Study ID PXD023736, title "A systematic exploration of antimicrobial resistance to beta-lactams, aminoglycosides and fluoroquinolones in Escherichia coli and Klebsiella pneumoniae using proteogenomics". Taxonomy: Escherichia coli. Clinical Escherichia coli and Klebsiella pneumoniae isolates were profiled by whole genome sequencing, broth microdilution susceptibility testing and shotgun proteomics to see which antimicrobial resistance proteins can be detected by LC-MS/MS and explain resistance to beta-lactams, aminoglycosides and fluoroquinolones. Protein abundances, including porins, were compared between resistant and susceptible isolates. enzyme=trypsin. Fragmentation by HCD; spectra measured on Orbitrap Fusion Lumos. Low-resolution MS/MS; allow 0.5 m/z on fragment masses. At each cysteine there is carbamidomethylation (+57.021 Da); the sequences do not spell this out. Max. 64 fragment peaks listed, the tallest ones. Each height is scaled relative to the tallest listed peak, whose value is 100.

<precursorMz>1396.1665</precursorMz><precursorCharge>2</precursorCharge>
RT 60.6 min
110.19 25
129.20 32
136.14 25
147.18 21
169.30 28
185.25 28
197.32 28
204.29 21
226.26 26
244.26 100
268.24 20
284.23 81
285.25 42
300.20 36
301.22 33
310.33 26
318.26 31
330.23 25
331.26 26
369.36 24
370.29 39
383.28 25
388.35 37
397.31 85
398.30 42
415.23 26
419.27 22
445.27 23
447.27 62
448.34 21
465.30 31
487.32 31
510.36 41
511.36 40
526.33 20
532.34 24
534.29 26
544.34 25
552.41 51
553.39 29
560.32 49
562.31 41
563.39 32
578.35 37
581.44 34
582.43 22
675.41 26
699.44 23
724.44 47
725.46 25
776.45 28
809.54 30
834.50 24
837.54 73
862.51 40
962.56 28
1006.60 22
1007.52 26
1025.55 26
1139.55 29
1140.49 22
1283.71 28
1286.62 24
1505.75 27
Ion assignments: y1 (147.18), y2 (244.26), y3 (331.26), y4 (388.35), y5 (487.32), y7 (675.41), y8 (776.45), y10 (962.56), y15 (1505.75), b3 (318.26), b4 (465.30), b5 (578.35), b6 (725.46), b7 (862.51), b8 (1025.55), b9 (1139.55), b10 (1286.62), y1-18 (129.20), y2-18 (226.26), y4-18 (370.29), b3-18 (300.20), b4-18 (447.27), b5-18 (560.32), b8-18 (1007.52), a7 (834.50), H immonium (110.19), Y immonium (136.14), b4-18+i (448.34), b9+i (1140.49)
Possible identities: {"TDTFLFHYNFPPYSVGETGMVGSPK": "90%"}
Elemental formula: C130H183N29O38S
Monoisotopic mass: 2790.3000 Da
Cleavages seen: 16 of 24
Organism: Escherichia coli
Observed mass: 2790.318 Da